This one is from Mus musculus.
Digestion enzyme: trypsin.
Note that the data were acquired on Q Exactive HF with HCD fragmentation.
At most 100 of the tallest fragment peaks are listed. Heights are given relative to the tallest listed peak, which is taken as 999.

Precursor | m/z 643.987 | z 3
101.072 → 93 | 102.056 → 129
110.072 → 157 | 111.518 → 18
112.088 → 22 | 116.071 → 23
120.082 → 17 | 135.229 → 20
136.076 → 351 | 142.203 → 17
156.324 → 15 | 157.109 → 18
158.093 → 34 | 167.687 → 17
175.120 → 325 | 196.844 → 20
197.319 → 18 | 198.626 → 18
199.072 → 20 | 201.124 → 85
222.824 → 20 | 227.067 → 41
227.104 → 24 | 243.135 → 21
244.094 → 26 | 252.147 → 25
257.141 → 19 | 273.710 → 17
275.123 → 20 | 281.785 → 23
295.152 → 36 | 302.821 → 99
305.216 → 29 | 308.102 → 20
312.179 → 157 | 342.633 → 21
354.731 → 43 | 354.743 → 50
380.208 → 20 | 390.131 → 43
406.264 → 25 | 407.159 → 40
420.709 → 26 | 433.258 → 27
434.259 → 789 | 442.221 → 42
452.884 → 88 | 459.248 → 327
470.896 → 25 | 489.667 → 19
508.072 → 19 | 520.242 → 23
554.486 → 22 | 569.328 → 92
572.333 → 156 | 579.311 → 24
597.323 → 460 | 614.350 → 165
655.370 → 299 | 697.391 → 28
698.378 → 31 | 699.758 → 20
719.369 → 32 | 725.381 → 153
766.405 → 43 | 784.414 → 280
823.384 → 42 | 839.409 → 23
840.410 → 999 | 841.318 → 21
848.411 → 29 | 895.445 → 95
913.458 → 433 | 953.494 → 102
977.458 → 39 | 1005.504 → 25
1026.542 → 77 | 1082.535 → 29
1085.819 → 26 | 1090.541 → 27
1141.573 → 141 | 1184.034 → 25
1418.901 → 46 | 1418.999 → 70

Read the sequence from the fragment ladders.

The 3+ precursor at m/z 643.987 corresponds to a neutral mass of 1928.939 Da.

The y ions, taken from the C-terminus, build up from water plus a proton (19.018):
y1 175.120: +156.102 = R
y2 312.179: +137.059 = H
y3 459.248: +147.069 = F
y4 572.333: +113.085 = L/I
y5 719.369: +147.036 = M(+15.99)
y6 848.411: +129.042 = E
y7 977.458: +129.047 = E
y8 1090.541: +113.083 = L/I
Difference between MH+ and the last y ion: 839.41 = an open gap

b series, reading in from the N-terminus, initial value a proton (1.007):
b1 434.259: +433.252 = E with the terminal +304.21
b2 597.323: +163.064 = Y
b3 725.381: +128.058 = Q
b4 840.410: +115.029 = D
b5 953.494: +113.084 = L/I
b6 1082.535: +129.041 = E

It matches (tmtpro)-EYQDIEEM(ox)IFHR, which is 1928.926 Da by calculation. The masses do not tell L from I, so that choice is not read from the ladders.

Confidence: 99%
Matched peaks: 840.410: b4 | 434.259: b1 | 597.323: b2 | 913.458: y7-CH4SO | 136.076: imm Y | 459.248: y3 | 175.120: y1 | 655.370: y5-CH4SO | 784.414: y6-CH4SO | 312.179: y2 | 110.072: imm H | 572.333: y4 | 725.381: b3 | 1141.573: y9-CH4SO | 102.056: imm E | 953.494: b5 | 101.072: imm Q | 569.328: a2 | 1026.542: y8-CH4SO | 823.384: b4-NH3 | 442.221: y3-NH3 | 407.159: internal-YQD | 977.458: y7 | 295.152: y2-NH3 | 158.093: y1-NH3 | 719.369: y5 | 848.411: y6 | 1082.535: b6 | 305.216: tag ion | 697.391: a3 | 1090.541: y8 | 244.094: internal-QD | 406.264: a1 | 579.311: b2-H2O | 520.242: internal-YQDI | 112.088: imm R-NH3 | 243.135: internal-IE | 157.109: y1-H2O | 120.082: imm F